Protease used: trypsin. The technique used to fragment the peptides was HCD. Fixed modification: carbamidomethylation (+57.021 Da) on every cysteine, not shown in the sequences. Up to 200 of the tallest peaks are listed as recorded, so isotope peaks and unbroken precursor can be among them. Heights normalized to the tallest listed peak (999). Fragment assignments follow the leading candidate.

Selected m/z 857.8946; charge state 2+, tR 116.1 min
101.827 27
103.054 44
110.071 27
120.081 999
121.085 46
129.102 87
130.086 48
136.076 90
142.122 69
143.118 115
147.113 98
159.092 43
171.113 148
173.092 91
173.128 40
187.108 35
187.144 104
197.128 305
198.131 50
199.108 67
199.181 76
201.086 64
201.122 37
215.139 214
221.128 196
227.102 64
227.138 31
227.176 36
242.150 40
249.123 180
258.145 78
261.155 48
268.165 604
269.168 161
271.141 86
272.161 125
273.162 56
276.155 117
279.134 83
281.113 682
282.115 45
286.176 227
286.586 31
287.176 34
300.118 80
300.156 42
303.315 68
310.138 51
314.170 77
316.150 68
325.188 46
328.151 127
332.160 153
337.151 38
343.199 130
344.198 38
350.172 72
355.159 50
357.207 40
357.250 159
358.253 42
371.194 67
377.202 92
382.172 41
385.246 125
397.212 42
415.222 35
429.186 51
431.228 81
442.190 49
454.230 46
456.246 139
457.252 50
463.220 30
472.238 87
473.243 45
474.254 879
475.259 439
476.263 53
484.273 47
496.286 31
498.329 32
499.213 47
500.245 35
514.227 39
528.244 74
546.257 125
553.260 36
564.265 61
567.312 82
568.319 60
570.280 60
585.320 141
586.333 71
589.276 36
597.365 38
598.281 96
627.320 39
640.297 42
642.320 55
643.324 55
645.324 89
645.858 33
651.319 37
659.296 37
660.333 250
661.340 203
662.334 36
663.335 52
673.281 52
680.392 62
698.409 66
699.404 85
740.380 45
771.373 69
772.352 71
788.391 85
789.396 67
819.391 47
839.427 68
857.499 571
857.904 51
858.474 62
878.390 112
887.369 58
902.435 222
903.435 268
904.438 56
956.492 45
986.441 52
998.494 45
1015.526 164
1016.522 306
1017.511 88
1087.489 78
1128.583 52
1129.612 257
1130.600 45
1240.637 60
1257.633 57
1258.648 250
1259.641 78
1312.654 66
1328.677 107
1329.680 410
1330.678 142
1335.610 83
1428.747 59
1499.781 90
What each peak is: 281.113 y2, 878.390 y8, 249.123 b2, 350.172 b3, 564.265 b5, 663.335 b6, 1335.610 b13, 332.160 b3-H2O, 431.228 b4-H2O, 546.257 b5-H2O, 645.324 b6-H2O, 819.391 b8-H2O, 221.128 a2, 271.141 NGV internal, 310.138 PTE-H2O internal, 314.170 VDV internal, 316.150 TVD internal, 328.151 PTE internal, 371.194 VSSP internal, 415.222 TVDV internal, 442.190 PTEN internal, 463.220 FTVD internal, 499.213 PTENG internal, 598.281 PTENGV internal, 120.081 imm. F, 121.085 imm. F iso1, 282.115 y2 iso1
Top candidate: TFTVDVSSPTENGVFD 0.90
Chemical formula: C75H111N17O29
Calculated mass: 1713.7734 Da
Precursor error: +0.7 ppm
Intensity explained: 23%
Bonds covered: 7 of 15
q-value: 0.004
Neutral mass: 1713.775 Da